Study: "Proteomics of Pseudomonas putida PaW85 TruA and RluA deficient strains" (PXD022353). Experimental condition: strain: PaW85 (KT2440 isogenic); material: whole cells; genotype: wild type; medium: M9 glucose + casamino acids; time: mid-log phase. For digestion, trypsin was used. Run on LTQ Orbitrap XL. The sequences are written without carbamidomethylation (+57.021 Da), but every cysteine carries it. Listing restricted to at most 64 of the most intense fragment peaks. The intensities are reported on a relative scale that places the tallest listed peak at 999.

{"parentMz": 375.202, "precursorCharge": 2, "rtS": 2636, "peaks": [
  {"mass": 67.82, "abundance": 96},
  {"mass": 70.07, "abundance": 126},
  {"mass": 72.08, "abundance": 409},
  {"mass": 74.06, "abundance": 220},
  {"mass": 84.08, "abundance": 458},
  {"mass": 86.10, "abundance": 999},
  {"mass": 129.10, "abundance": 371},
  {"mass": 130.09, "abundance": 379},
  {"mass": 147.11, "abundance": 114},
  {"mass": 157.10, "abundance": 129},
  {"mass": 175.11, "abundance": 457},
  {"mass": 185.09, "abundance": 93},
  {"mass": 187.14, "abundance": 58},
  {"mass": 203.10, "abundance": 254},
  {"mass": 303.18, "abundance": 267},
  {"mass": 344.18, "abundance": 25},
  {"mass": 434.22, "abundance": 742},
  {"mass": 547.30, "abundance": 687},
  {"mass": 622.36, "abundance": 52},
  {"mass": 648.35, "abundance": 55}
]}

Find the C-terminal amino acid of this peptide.
R, arginine.

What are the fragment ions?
[(74.06, "a1"), (86.10, "L/I immonium"), (175.11, "a2"), (185.09, "b2-H2O"), (203.10, "b2"), (303.18, "y3"), (434.22, "y4"), (547.30, "y5"), (648.35, "y6")]

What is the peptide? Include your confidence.
TTIMAGR, probability 0.99

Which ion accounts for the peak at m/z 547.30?
The peak at m/z 547.30 is assigned to y5, which represents the last 5 residues (IMAGR), charge 1+.